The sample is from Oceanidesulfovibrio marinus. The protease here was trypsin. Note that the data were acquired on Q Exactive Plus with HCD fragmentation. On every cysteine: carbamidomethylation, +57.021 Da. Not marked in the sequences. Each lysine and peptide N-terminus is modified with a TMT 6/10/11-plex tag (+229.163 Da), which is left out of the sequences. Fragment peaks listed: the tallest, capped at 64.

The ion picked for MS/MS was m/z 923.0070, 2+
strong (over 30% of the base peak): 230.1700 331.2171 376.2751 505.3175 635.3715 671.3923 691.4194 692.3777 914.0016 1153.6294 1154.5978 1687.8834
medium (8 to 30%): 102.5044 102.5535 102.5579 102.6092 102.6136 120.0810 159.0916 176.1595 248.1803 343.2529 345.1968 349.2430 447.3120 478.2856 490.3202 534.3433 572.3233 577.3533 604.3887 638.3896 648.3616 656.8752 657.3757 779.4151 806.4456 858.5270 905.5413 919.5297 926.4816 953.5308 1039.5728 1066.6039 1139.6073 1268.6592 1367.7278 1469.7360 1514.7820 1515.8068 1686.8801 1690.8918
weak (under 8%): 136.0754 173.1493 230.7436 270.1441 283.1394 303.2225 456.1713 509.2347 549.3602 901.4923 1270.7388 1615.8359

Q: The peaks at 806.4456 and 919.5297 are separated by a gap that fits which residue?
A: The gap equals 113.0841 and corresponds to leucine or isoleucine (L/I), which has a residue mass of 113.0841.

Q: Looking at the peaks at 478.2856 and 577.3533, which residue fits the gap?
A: The spacing comes out at 99.0677. That corresponds to valine (V), residue mass 99.0684.

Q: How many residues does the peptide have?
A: Number of residues: 12.

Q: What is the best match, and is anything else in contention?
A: TFVDSFLN(+0.98)SVEK - very strong, 99%

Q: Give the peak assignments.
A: 376.2751 y1, 230.1700 intact tag, 691.4194 y4, 692.3777 b4, 1154.5978 b8, 1153.6294 y8, 331.2171 b1, 914.0016 parent-H2O 2+, 505.3175 y2, 577.3533 b3, 478.2856 b2, 806.4456 y5, 1268.6592 y9, 779.4151 b5, 919.5297 y6, 926.4816 b6, 1469.7360 b11, 604.3887 y3, 1066.6039 y7, 120.0810 imm(F), 1367.7278 y10, 1039.5728 b7, 1514.7820 y11, 549.3602 a3, 303.2225 a1

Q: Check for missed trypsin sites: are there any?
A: No, none.

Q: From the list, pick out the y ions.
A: y1, y2, y3, y4, y5, y6, y7, y8, y9, y10 and y11.

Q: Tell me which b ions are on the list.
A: b1, b2, b3, b4, b5, b6, b7, b8 and b11.

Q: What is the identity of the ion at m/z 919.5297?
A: m/z 919.5297, ion y6, the last 6 residues (LNSVEK), charge 1+.